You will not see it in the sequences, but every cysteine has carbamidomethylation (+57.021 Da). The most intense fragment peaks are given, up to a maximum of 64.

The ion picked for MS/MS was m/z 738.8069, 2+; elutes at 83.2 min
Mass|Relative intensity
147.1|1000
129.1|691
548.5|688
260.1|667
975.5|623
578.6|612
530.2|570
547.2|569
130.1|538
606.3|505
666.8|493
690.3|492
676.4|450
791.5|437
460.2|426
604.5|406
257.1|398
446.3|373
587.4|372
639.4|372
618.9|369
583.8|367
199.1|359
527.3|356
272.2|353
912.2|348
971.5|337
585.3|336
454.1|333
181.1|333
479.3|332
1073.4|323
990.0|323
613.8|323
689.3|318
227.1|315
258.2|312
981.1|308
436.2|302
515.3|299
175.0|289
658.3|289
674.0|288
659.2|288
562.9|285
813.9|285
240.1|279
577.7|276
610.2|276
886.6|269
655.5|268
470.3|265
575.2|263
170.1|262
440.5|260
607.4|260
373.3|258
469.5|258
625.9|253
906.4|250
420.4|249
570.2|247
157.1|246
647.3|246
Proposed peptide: AANM[+15.9949]S[+79.9663]DDESSLIK
Certainty: 0.99
Chemical formula: C55H94N15O28PS; Calculated monoisotopic mass: 1475.5851 Da; Error: +9.6 ppm; Share of listed intensity explained: 29%; Cleavages seen: 10 of 12; Precursor neutral mass: 1475.599 Da
Fragment annotation: y1 = 147.1 | b3-NH3 = 240.1 | b3 = 257.1 | y2 = 260.1 | y3 = 373.3 | y4 = 460.2 | y5 = 547.2 | y11-H3PO4(2+) = 618.9 | y6 = 676.4 | precursor-H3PO4(2+) = 690.3 | y7 = 791.5 | y8 = 906.4 | b8-H2O = 912.2 | y9-H3PO4 = 975.5 | y9 = 1073.4

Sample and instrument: The sample under study is from Saccharomyces cerevisiae. Digestion was done with trypsin. MS used: Orbitrap Fusion Lumos. Fragments were measured at unit resolution, so match them within 0.5 m/z.